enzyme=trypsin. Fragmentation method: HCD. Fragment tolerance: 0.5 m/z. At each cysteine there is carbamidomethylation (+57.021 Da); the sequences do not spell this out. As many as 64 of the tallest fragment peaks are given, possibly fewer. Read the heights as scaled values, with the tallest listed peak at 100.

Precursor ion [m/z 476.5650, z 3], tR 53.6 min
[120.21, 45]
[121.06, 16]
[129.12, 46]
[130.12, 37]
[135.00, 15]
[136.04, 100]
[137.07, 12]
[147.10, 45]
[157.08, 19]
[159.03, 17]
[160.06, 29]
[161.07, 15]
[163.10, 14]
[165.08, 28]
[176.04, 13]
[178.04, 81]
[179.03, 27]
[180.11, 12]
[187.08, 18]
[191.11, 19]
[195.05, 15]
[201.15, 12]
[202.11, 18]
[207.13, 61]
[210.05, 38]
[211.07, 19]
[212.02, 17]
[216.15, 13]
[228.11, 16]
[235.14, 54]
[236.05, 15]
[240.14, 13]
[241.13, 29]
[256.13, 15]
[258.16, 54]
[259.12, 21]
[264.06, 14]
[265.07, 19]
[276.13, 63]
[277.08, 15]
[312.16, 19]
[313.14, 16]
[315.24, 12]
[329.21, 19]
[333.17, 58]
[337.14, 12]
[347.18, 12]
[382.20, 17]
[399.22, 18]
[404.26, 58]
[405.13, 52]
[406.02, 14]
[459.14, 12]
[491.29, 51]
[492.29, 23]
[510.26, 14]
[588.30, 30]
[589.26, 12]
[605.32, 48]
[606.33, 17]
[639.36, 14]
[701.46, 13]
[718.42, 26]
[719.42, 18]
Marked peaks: Imm-Y at 136.04 | y2 at 276.13 | a2 at 207.13 | y3 at 333.17 | y4 at 404.26 | b2 at 235.14 | y5 at 491.29 | y6 at 605.32 | y1-18 at 129.12 | y1 at 147.10 | Imm-F at 120.21 | y7 at 718.42 | y6 isotope at 606.33 | b3 at 382.20 | b5 at 639.36 | b4 at 510.26 | y3-18 at 315.24
Plausible peptides:
1) YAFQEALNSAGEK [99%]
Mass error: +0.2 ppm | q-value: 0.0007 | Observed mass: 1426.673 Da | Stretches of unproven order: Y1-A2